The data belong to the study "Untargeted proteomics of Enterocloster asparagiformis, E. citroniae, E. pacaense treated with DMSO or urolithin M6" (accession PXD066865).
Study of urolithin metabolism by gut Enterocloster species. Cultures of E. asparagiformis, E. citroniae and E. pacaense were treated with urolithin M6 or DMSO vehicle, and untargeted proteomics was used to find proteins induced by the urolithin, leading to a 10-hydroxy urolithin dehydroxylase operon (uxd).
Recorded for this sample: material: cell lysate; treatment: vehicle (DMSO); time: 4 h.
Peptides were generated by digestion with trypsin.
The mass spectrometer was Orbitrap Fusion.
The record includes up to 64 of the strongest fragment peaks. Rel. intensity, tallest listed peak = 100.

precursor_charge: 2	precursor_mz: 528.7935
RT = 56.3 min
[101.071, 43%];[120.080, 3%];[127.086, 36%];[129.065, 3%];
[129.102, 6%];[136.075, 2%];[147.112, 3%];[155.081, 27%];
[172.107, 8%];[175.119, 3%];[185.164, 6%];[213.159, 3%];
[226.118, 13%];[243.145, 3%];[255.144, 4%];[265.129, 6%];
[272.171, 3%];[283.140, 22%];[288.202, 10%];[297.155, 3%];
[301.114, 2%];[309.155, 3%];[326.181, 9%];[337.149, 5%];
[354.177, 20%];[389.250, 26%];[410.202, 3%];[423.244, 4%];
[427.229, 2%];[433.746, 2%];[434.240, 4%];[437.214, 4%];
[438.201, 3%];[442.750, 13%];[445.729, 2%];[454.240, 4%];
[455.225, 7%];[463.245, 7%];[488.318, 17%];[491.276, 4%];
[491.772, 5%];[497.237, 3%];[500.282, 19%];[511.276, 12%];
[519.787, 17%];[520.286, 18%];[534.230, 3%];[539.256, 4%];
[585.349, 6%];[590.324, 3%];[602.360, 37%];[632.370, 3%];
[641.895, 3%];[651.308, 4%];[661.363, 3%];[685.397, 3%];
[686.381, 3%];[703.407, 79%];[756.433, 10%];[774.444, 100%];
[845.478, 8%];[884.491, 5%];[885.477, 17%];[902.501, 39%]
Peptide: GPQATNVTRI, 0.50; alternatively GPQATNVTRL, 0.50
Neutral mass: 1055.572 Da
Interpreted peaks for the first candidate:
- 288.202: y2 +RI
- 389.250: y3 +T
- 488.318: y4 +V
- 602.360: y5 +N
- 703.407: y6 +T
- 774.444: y7 +A
- 902.501: y8 +Q
- 500.282: y9^2+ +P
- 155.081: b2 +GP
- 283.140: b3 +Q
- 354.177: b4 +A
- 455.225: b5 +T
- 463.245: b9^2+
- 685.397: y6-H2O
- 686.381: y6-NH3
- 756.433: y7-H2O
- 884.491: y8-H2O
- 885.477: y8-NH3
- 442.750: y8-H2O^2+
- 491.276: y9-H2O^2+
- 491.772: y9-NH3^2+
- 265.129: b3-H2O
- 337.149: b4-NH3
- 437.214: b5-H2O
- 438.201: b5-NH3
- 651.308: b7-NH3
- 454.240: b9-H2O^2+
- 127.086: a2
- 255.144: a3
- 326.181: a4
- 427.229: a5
- 519.787: precursor-H2O^2+
- 226.118: internal-PQ
- 297.155: internal-PQA
- 101.071: imm(Q)
- 520.286: precursor-H2O^2+ iso1